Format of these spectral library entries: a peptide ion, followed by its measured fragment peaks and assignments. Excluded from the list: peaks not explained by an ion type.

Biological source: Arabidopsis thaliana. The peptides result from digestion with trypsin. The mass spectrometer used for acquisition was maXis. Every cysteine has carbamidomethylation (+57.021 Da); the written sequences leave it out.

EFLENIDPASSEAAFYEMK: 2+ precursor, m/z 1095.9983
mz=277.118 int=70 <b_2>,
mz=357.175 int=109 <LEN internal>,
mz=407.190 int=86 <y_3>,
mz=472.207 int=91 <ENID internal>,
mz=501.228 int=213 <b_4-H2O>,
mz=519.248 int=49 <b_4>,
mz=570.258 int=225 <y_4>,
mz=633.282 int=252 <b_5>,
mz=717.328 int=185 <y_5>,
mz=718.377 int=74 <a_6>,
mz=728.360 int=202 <b_6-H2O>,
mz=729.347 int=504 <b_6-NH3>,
mz=746.370 int=749 <b_6>,
mz=788.357 int=241 <y_6>,
mz=843.378 int=142 <b_7-H2O>,
mz=859.402 int=91 <y_7>,
mz=861.404 int=731 <b_7>,
mz=901.396 int=66 <y_16++>,
mz=958.443 int=79 <b_8>,
mz=988.443 int=126 <y_8>,
mz=1099.482 int=95 <b_10-NH3>,
mz=1162.513 int=152 <y_10>,
mz=1330.600 int=745 <y_12>,
mz=1445.627 int=1000 <y_13>,
mz=1621.731 int=190 <b_15>,
mz=1672.751 int=245 <y_15>,
mz=1801.799 int=118 <y_16>
Certainty: 99%

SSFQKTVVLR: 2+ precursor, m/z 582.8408
mz=300.188 int=89 <TVV internal>,
mz=387.269 int=209 <y_3>,
mz=413.267 int=274 <y_7-H2O++>,
mz=486.335 int=317 <y_4>,
mz=569.378 int=135 <y_5-H2O>,
mz=587.386 int=712 <y_5>,
mz=715.481 int=1000 <y_6>,
mz=826.514 int=383 <y_7-NH3>,
mz=843.538 int=467 <y_7>,
mz=990.611 int=179 <y_8>
Certainty: 99%

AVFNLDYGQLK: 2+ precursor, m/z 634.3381
mz=234.124 int=71 <FN-CO internal>,
mz=251.101 int=71 <DY-CO internal>,
mz=260.198 int=125 <y_2>,
mz=262.119 int=363 <FN internal>,
mz=279.095 int=62 <DY internal>,
mz=299.171 int=52 <GQL internal>,
mz=318.183 int=49 <b_3>,
mz=343.162 int=107 <NLD internal>,
mz=349.150 int=212 <YGQ internal>,
mz=361.187 int=72 <VFN internal>,
mz=370.247 int=48 <y_3-H2O>,
mz=371.231 int=123 <y_3-NH3>,
mz=375.204 int=60 <FNL internal>,
mz=388.253 int=100 <y_3>,
mz=392.179 int=45 <LDY internal>,
mz=428.254 int=101 <y_4-NH3>,
mz=445.276 int=489 <y_4>,
mz=462.237 int=72 <YGQL internal>,
mz=464.175 int=108 <DYGQ internal>,
mz=490.227 int=77 <FNLD internal>,
mz=506.223 int=98 <NLDY internal>,
mz=591.314 int=82 <y_5-NH3>,
mz=608.339 int=982 <y_5>,
mz=706.340 int=141 <y_6-NH3>,
mz=723.367 int=1000 <y_6>,
mz=836.451 int=587 <y_7>,
mz=933.471 int=168 <y_8-NH3>,
mz=950.492 int=575 <y_8>,
mz=1080.542 int=65 <y_9-NH3>,
mz=1097.564 int=459 <y_9>
Certainty: 99%